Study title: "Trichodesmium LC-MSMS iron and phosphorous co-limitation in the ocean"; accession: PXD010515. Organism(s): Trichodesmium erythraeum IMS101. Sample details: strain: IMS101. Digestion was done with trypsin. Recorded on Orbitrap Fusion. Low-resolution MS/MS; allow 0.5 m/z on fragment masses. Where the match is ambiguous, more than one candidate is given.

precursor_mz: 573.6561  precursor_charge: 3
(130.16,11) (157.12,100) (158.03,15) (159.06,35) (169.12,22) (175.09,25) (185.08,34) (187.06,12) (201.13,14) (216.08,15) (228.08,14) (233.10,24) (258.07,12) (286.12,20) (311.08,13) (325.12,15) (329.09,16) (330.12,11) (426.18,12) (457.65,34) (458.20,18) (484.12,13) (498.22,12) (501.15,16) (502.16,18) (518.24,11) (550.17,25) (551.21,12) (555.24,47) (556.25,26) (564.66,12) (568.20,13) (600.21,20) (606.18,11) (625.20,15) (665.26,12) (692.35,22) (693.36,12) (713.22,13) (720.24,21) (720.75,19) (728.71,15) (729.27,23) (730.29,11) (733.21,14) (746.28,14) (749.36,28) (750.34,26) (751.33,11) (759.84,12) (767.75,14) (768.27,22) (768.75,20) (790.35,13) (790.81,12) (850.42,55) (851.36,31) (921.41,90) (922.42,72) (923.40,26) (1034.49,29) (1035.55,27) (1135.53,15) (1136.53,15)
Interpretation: ALGDINTIATGHGPLLR
Reliability: confident
Competing matches: none in contention
Elemental formula: C75H127N23O23 | Calculated monoisotopic mass: 1717.9475 Da | Error: -0.6 ppm | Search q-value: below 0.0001 | Protein match: Flavin reductase-like, FMN-binding (Tery_0302, Q119P3) | Precursor neutral mass: 1717.946 Da | Order not shown by the fragments: A1-L2, G3-I5
Peak identities: 175.09 y1, 201.13 y3²⁺, 498.22 y4, 555.24 y5, 692.35 y6, 749.36 y7, 850.42 y8, 921.41 y9, 1034.49 y10, 518.24 y10²⁺, 1135.53 y11, 625.20 y12²⁺, 185.08 b2, 329.09 a4, 157.12 a2 or y1-H2O, 426.18 y8²⁺ or b9-H2O²⁺, 693.36 y6 isotope, 851.36 y8 isotope